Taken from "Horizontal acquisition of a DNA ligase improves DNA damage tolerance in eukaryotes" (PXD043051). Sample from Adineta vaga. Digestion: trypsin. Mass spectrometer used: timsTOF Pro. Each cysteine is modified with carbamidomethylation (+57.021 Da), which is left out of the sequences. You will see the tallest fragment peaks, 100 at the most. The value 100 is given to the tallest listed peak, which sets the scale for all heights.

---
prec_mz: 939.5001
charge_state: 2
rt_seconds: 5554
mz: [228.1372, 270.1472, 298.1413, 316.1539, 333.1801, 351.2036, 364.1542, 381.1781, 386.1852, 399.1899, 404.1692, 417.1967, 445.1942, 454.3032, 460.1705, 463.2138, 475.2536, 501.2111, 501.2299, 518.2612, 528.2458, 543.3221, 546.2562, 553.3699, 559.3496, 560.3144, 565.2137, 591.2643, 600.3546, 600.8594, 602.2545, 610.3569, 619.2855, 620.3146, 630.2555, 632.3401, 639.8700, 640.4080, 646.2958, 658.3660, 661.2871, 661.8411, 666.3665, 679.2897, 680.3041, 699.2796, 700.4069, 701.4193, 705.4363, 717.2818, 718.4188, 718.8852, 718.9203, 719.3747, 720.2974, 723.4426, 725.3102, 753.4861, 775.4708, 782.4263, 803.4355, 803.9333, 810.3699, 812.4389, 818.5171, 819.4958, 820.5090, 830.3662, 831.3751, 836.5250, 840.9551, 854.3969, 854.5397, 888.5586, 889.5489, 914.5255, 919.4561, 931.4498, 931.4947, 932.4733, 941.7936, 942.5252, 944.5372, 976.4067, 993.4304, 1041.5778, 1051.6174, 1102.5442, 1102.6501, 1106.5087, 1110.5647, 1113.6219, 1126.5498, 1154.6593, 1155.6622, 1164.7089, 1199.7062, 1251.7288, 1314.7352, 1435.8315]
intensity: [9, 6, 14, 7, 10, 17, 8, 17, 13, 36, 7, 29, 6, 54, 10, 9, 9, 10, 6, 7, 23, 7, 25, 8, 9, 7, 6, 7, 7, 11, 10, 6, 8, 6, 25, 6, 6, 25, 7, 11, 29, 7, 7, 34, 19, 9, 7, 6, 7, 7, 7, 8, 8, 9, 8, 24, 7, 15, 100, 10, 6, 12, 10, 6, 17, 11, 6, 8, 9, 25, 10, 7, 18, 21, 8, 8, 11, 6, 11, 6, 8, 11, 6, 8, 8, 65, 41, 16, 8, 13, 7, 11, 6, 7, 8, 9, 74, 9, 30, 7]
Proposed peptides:
1. ESVTFDPFTTLSVPLPK (secure)
Formula: C88H136N18O27; Share of listed intensity explained: 32%; Bonds covered: 10 of 16; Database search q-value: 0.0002; Measured neutral mass: 1876.986 Da
Peak assignments: y4 = 454.3032, y5 = 553.3699, y6 = 640.4080, y7 = 753.4861, y8 = 854.5397, y10 = 1102.6501, y11 = 1199.7062, y11^2 = 600.3546, y12 = 1314.7352, b3 = 316.1539, b4 = 417.1967, b6 = 679.2897, y8-H2O = 836.5250, y10-NH3^2 = 543.3221, b3-H2O = 298.1413, b4-H2O = 399.1899, b5-H2O = 546.2562, b6-H2O = 661.2871